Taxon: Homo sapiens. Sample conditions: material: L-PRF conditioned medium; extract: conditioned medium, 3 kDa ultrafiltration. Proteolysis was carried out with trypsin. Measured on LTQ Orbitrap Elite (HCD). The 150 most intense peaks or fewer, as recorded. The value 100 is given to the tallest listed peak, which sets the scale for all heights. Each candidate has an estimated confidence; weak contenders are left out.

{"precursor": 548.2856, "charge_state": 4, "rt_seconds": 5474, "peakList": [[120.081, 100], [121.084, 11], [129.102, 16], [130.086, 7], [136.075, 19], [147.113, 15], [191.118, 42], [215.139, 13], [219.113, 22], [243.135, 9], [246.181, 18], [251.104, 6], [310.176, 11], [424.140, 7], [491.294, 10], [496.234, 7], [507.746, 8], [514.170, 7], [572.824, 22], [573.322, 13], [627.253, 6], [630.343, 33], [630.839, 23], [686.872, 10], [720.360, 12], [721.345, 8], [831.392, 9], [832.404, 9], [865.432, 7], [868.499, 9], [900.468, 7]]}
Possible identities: {"AFLEENNLDYIIRSHEVK": 0.99}
Elemental formula: C98H152N26O31
Bond coverage: 7 of 17
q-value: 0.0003
Protein: Serine/threonine-protein phosphatase 5 (PPP5C, P53041)
Order not fixed by the main ion series: A1-F2, L3-L8, I12-E16
Identified fragments:
immonium F 120.081
immonium F isotope 121.084
y1-H2O 129.102
y1-NH3 130.086
immonium Y 136.075
y1 147.113
a2 191.118
int. LE-CO 215.139
b2 219.113
int. LE 243.135
y2 246.181
y8++ 491.294
y9++ 572.824
y9++ isotope 573.322
y10++ 630.343
y10++ isotope 630.839
y7 868.499